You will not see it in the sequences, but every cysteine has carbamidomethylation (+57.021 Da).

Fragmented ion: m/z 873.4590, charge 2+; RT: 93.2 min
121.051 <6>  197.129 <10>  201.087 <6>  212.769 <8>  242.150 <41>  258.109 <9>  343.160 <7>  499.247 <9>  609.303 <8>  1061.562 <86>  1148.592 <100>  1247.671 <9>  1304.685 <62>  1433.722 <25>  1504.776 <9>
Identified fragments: internal AE at 201.087, b3+ at 242.150, internal AEG at 258.109, b6+ at 499.247, y5+ at 609.303, y9+ at 1061.562, y10+ at 1148.592, y11+ at 1247.671, y12+ at 1304.685, y13+ at 1433.722, y14+ at 1504.776
Possible sequences:
1. AAVAEGVSPELLAEYAR, 0.90
Modified residues: none; Molecular formula: C77H124N20O26; Calculated monoisotopic mass: 1744.8996 Da; Backbone bonds with an ion: 7 of 16; Neutral mass: 1744.903 Da

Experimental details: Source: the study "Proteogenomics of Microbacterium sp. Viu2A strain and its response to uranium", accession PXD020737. Sample: Microbacterium sp. The sample: strain: Viu2A. The proteins were cleaved with trypsin. The data come from Q Exactive HF.